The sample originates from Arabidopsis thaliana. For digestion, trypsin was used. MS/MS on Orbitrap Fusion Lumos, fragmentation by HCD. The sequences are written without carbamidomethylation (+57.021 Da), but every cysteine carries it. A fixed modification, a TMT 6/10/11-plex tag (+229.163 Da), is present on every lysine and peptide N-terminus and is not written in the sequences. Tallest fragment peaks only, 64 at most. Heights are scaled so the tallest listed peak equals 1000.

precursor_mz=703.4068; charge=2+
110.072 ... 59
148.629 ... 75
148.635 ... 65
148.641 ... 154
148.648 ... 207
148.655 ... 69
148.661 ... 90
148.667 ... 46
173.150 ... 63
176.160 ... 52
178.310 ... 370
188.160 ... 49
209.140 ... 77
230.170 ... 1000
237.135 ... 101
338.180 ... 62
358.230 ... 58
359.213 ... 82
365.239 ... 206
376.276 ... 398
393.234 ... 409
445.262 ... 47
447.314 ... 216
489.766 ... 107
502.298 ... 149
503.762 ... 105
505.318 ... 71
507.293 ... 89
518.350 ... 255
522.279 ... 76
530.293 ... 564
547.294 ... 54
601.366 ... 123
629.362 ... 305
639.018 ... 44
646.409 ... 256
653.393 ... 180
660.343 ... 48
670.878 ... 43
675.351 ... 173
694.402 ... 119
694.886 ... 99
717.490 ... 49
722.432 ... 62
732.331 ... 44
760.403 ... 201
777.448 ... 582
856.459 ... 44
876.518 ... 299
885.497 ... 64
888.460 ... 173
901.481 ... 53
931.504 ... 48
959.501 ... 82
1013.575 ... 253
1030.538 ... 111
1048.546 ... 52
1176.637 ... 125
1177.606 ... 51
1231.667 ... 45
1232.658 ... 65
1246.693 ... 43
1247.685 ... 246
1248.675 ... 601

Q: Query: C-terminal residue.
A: K, that is, lysine.

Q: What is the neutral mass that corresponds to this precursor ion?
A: Taking the proton mass 1.00728 off the m/z and then multiplying by 2 gives 1404.799 Da.

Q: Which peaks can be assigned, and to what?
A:
mz,ion
376.28,y1
447.31,y2
518.35,y3
646.41,y4
777.45,y5
876.52,y6
1013.58,y7
507.29,y7++
393.23,b1
530.29,b2
629.36,b3
760.40,b4
888.46,b5
959.50,b6
1030.54,b7
365.24,a1
502.30,a2
601.37,a3
931.50,a6
694.40,p-H2O++
694.89,p-NH3++
209.14,internal-HV-CO
237.14,internal-HV
110.07,immonium H
230.17,cleaved tag

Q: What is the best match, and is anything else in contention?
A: YHVMQAAK
Conf.: very strong, 99%

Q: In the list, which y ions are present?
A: y1, y2, y3, y4, y5, y6 and y7.

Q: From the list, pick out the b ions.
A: b1, b2, b3, b4, b5, b6 and b7.

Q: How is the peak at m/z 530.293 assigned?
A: m/z 530.293 represents b2, namely the first 2 residues (YH), charge 1+.

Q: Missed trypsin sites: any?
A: There are none.